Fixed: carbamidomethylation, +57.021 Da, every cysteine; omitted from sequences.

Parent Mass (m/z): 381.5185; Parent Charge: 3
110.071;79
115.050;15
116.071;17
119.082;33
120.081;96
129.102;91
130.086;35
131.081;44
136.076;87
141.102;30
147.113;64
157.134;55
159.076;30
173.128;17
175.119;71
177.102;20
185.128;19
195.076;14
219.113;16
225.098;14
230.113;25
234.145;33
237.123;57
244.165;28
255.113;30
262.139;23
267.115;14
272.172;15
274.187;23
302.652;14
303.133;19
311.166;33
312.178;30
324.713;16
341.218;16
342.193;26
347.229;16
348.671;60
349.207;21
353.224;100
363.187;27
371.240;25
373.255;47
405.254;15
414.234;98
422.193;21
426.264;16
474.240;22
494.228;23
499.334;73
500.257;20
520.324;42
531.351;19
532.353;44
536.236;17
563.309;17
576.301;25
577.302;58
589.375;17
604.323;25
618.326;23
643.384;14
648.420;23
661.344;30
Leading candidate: FHHNIMTDK
Confidence in the match: 99%
PTMs: none | Chemical formula: C50H75N15O14S | Calculated monoisotopic mass: 1141.5339 Da | Precursor mass error: -0.2 ppm | Bonds covered: 6 of 8 | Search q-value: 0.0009 | Protein match: 50S ribosomal protein L1 (A0A0F7SEI2) | Species: Phaffia rhodozyma | Stretches of unproven order: F1-H3
Fragment ions: immonium H (110.07); immonium F (120.08); y1-H2O (129.10); y1-NH3 (130.09); y1 (147.11); y2 (262.14); y3 (363.19); b3 (422.19); y4 (494.23); b4 (536.24)

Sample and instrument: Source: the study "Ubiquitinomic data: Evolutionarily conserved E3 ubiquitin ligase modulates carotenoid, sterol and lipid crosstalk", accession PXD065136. The origin of the sample is Phaffia rhodozyma. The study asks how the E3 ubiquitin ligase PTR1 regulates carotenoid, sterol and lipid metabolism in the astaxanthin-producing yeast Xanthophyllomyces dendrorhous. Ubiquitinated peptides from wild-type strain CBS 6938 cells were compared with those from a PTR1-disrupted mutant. Conditions of this sample: strain: CBS 6938; material: cells; time: 12 h culture; extract: K-ε-GG ubiquitin remnant peptide enrichment. Protein digestion was performed with trypsin. The instrument was Q Exactive HF-X, and the fragmentation method was HCD.